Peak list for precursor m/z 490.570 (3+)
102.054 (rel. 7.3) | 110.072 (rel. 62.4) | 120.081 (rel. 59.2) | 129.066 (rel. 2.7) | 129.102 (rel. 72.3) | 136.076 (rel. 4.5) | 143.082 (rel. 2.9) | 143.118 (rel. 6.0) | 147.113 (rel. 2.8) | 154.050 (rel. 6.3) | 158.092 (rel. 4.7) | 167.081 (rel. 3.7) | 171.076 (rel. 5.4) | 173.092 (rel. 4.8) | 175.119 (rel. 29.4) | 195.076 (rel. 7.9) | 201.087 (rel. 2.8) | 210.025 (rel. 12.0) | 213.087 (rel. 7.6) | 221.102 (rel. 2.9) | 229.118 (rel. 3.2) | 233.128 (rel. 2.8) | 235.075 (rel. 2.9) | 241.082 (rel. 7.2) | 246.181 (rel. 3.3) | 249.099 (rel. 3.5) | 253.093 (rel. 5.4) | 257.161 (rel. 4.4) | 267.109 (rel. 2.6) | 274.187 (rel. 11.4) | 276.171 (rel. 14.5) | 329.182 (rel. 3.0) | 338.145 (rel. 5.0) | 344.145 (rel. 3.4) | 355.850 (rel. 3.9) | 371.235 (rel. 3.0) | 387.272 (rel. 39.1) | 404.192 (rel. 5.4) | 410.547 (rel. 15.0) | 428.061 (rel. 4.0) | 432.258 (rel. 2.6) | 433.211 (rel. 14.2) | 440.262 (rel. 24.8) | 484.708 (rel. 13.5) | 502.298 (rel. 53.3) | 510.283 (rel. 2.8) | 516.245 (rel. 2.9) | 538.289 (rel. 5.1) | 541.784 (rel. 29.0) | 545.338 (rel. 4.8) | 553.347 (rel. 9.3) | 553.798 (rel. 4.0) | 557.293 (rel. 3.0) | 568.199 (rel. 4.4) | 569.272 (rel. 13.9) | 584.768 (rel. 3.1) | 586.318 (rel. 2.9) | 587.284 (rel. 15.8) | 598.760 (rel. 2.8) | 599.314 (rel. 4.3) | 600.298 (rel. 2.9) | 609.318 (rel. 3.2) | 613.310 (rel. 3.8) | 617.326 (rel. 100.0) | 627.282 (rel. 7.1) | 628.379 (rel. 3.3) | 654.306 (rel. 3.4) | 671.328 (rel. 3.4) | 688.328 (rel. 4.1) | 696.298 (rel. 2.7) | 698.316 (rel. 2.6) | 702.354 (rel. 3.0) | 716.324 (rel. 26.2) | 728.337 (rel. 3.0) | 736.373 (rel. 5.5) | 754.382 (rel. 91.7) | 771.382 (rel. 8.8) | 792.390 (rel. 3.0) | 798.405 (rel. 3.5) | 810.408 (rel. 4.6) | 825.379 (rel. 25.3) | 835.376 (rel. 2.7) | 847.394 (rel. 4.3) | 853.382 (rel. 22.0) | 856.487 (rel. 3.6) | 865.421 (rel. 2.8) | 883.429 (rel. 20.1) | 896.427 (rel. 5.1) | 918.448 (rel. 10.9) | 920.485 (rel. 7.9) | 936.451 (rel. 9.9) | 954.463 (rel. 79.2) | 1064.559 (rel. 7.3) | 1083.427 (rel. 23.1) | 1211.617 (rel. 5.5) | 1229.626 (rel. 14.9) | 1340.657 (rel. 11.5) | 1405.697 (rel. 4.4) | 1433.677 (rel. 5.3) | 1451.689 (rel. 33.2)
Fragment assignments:
102.05,imm. E
158.09,y1-NH3
171.08,b2-CH4SO
175.12,y1
235.08,b2
432.26,y3
510.28,y8++
545.34,y4
553.80,y9++
609.32,y10-H2O++
628.38,y5-CH4SO
856.49,y7-CH4SO
920.49,y7
Best hit: SM(+15.99)ESVDLM(+15.99)LKER
Confidence: probable
Elemental formula: C59H104N16O23S2
Monoisotopic mass: 1468.6902 Da
Backbone bonds with an ion: 7 of 11
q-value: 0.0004
Source protein: Isotrichodermin C-15 hydroxylase (SMACR_01399, A0A8S8ZSR9)
Residues: 261-272
Protein's organism: Sordaria macrospora
Neutral mass: 1468.688 Da

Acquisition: The analysed material came from Sordaria macrospora. Sample details: strain: R19027 (wild type); genotype: wild type; genome: PRJNA391581; material: mycelium; time: 7 days; medium: BMM liquid medium; method: trypsin digestion, pH 8. Enzymatic digestion was performed using trypsin.